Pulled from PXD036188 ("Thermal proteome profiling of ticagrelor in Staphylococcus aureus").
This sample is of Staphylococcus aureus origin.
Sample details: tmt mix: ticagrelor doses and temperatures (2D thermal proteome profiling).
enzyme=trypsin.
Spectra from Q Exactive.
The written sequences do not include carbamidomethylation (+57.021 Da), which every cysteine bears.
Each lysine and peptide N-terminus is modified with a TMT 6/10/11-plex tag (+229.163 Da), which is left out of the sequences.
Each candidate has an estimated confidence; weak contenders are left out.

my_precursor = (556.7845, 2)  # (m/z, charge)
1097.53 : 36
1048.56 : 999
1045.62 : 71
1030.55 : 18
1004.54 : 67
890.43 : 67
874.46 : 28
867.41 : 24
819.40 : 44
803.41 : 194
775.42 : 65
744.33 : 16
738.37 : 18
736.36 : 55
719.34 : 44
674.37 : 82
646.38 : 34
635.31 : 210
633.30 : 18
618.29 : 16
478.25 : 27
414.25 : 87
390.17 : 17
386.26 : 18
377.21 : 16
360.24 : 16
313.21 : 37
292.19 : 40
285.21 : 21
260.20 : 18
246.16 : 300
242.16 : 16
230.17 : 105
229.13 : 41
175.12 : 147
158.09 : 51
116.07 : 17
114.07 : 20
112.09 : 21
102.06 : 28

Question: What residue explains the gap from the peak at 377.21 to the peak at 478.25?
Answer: The residue matching the gap of 101.04 is threonine (T), residue mass 101.05.

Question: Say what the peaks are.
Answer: 102.06 E immonium | 112.09 R-NH3 immonium | 158.09 y1-NH3 | 175.12 y1 | 229.13 y2-NH3 | 230.17 whole tag | 246.16 y2 | 377.21 b1 | 390.17 int. PYE | 414.25 b2-CH4SO | 478.25 b2 | 618.29 y5-NH3 | 635.31 y5 | 674.37 b4-CH4SO | 719.34 y6-NH3 | 736.36 y6 | 738.37 b4 | 803.41 b5-CH4SO | 867.41 b5 | 874.46 b6-CH4SO

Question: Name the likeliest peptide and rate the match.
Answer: M(+15.99)TPYEAR (prob. 99%)

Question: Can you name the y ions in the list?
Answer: y1, y2, y5 and y6.

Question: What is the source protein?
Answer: Dihydroorotate dehydrogenase (quinone) (pyrD, A0AAE8PB15), residues 149 to 155; it is shared, with other genes numbering 3.

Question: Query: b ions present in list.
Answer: b1, b2, b4 and b5.